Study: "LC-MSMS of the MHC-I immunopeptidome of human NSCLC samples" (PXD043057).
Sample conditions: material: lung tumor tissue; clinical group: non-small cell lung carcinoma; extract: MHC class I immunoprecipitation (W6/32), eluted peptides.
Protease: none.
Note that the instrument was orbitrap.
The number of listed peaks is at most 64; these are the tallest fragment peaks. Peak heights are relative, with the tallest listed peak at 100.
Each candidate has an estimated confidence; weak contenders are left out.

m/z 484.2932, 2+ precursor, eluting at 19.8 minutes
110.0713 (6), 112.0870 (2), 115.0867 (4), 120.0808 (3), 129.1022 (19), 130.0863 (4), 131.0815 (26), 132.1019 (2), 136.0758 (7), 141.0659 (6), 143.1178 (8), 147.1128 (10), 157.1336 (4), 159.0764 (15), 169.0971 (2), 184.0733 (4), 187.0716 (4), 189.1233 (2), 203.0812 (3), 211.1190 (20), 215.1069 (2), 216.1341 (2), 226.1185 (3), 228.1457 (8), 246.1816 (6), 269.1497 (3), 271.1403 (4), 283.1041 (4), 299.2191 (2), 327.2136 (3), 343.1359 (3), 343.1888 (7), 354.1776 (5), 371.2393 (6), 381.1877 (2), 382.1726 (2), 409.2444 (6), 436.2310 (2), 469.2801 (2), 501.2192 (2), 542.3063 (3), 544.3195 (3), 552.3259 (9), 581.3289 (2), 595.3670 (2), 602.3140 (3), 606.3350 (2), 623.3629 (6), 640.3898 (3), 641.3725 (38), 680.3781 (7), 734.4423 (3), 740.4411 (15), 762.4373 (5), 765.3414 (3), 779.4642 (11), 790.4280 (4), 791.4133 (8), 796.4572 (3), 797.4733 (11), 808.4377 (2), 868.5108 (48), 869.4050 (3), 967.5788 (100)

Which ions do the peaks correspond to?
Imm-R-NH3 at 112.0870 | y2 at 189.1233 | b2-NH3 at 211.1190 | b2 at 228.1457 | a3 at 299.2191 | b3 at 327.2136 | y5 at 544.3195 | b5 at 552.3259 | a6 at 595.3670 | b6-NH3 at 606.3350 | b6 at 623.3629 | y6 at 641.3725 | y7 at 740.4411 | b7-NH3 at 762.4373 | b7 at 779.4642 | prec at 967.5788

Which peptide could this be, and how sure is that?
1) ARVPQARAV	very high

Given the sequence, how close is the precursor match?
The calculated m/z equals 484.2934; accordingly, the error equals -0.5 ppm.